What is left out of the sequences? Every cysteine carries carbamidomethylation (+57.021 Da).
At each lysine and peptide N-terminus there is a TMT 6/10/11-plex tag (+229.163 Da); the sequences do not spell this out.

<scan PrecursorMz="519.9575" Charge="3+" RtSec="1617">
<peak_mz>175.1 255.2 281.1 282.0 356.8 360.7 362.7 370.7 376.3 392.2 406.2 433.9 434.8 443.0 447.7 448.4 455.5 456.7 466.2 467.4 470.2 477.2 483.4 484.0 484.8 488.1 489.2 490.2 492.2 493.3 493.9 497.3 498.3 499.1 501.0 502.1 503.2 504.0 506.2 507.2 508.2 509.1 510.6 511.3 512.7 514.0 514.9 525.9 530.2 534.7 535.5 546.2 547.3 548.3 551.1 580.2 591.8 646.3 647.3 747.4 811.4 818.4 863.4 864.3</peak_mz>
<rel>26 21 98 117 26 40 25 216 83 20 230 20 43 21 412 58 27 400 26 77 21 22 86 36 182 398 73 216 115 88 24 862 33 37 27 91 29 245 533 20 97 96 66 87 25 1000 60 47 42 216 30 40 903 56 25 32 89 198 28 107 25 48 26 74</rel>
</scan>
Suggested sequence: AAHACATVGNK (high, 99%)
Theoretical neutral mass: 1556.8499 Da; Backbone bonds with an ion: 7 of 10; Neutral mass: 1556.851 Da
Peak identities:
  376.3 y1
  490.2 y2
  547.3 y3
  646.3 y4
  747.4 y5
  818.4 y6
  580.2 b4
  370.7 b5 2+
  811.4 b6
  406.2 b6 2+
  456.7 b7 2+
  506.2 b8 2+
  534.7 b9 2+
  591.8 b10 2+
  530.2 y3-NH3
  447.7 b7-H2O 2+
  497.3 b8-H2O 2+
  514.0 p-H2O 3+
  548.3 y3 iso1
  647.3 y4 iso1

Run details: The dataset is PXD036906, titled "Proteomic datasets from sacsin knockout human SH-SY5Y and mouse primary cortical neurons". The sample was obtained from Mus musculus. The protein sample was treated with trypsin for digestion. Ion dissociation was performed by CID. Fragment tolerance: 0.5 m/z.